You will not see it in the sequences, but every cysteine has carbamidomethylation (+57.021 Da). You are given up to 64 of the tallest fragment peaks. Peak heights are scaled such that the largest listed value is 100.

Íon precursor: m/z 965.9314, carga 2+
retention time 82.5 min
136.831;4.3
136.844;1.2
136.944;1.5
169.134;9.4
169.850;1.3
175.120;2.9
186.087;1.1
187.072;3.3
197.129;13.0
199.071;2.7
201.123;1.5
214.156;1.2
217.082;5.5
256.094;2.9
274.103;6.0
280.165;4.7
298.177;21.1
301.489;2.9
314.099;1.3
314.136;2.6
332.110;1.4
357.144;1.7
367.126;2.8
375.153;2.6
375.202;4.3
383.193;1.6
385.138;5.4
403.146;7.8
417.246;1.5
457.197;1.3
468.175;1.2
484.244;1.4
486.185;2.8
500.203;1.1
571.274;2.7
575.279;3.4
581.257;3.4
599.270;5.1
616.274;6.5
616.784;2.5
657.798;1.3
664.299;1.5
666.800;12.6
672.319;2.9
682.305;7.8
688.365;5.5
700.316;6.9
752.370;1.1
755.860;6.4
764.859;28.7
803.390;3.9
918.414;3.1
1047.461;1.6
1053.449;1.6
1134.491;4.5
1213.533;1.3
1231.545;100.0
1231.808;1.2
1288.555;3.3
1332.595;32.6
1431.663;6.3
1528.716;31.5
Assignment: AN(+0.98)SEPVTPSEDDIAEAER (95%)
PTMs: deamidation on N2; Chemical formula: C78H123N21O36; Precursor error: +2.2 ppm; Intensity explained: 91%; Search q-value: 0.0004; Order not shown by the fragments: A1-N2, A14-E15, A16-E17
Peak annotations:
136.831;4.3 <?>
136.844;1.2 <?>
136.944;1.5 <?>
169.134;9.4 <int. PV-CO>
169.850;1.3 <?>
175.120;2.9 <y1>
186.087;1.1 <?>
187.072;3.3 <b2>
197.129;13.0 <int. PV>
199.071;2.7 <int. SE-H2O>
201.123;1.5 <int. VT>
214.156;1.2 <?>
217.082;5.5 <int. SE>
256.094;2.9 <b3-H2O>
274.103;6.0 <b3>
280.165;4.7 <int. PVT-H2O>
298.177;21.1 <int. PVT>
301.489;2.9 <?>
314.099;1.3 <int. N(+0.98)SE-H2O>
314.136;2.6 <int. SEP>
332.110;1.4 <int. N(+0.98)SE>
357.144;1.7 <?>
367.126;2.8 <?>
375.153;2.6 <a4>
375.202;4.3 <y3>
383.193;1.6 <?>
385.138;5.4 <b4-H2O>
403.146;7.8 <b4>
417.246;1.5 <?>
457.197;1.3 <?>
468.175;1.2 <?>
484.244;1.4 <?>
486.185;2.8 <?>
500.203;1.1 <b5>
571.274;2.7 <a6>
575.279;3.4 <y5>
581.257;3.4 <b6-H2O>
599.270;5.1 <b6>
616.274;6.5 <y11++>
616.784;2.5 <?>
657.798;1.3 <y12-H2O++>
664.299;1.5 <?>
666.800;12.6 <y12++>
672.319;2.9 <a7>
682.305;7.8 <b7-H2O>
688.365;5.5 <y6>
700.316;6.9 <b7>
752.370;1.1 <?>
755.860;6.4 <y14-H2O++>
764.859;28.7 <y14++>
803.390;3.9 <y7>
918.414;3.1 <y8>
1047.461;1.6 <y9>
1053.449;1.6 <?>
1134.491;4.5 <y10>
1213.533;1.3 <y11-H2O>
1231.545;100.0 <y11>
1231.808;1.2 <?>
1288.555;3.3 <?>
1332.595;32.6 <y12>
1431.663;6.3 <y13>
1528.716;31.5 <y14>

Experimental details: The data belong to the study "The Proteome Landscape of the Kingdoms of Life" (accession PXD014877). The sample: organism: Gallus gallus; fraction: high-pH fraction 7. Cleaved with trypsin. Fragmentation: HCD; instrument: Q Exactive.